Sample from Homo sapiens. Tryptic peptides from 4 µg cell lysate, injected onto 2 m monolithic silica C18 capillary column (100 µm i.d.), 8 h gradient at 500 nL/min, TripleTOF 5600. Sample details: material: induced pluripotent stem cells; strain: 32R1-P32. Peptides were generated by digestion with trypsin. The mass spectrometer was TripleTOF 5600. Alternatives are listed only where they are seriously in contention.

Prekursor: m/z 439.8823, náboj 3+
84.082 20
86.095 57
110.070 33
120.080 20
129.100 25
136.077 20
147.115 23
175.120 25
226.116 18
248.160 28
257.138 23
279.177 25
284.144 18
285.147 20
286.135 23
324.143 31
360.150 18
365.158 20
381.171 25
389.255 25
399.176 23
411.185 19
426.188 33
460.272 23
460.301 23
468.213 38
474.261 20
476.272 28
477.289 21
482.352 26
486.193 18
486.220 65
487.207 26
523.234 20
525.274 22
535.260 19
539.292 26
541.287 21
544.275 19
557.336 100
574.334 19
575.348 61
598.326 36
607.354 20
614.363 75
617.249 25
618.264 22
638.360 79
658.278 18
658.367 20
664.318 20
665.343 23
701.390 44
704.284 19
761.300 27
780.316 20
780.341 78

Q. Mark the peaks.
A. 86.10 imm L/I; 110.07 imm H; 120.08 imm F; 175.12 y1; 257.14 a2; 279.18 y5++; 381.17 b3-H2O; 389.26 y3; 399.18 b3; 557.34 y5; 614.36 y6; 617.25 b5; 701.39 y7; 704.28 b6; 761.30 b7

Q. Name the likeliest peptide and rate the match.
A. HFNSMSGPATLR
P(correct): 0.99

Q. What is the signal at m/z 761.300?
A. The annotation at m/z 761.300 is b7, which stands for the first 7 residues (HFNSMSG), charge 1+.

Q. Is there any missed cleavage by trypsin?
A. It has none.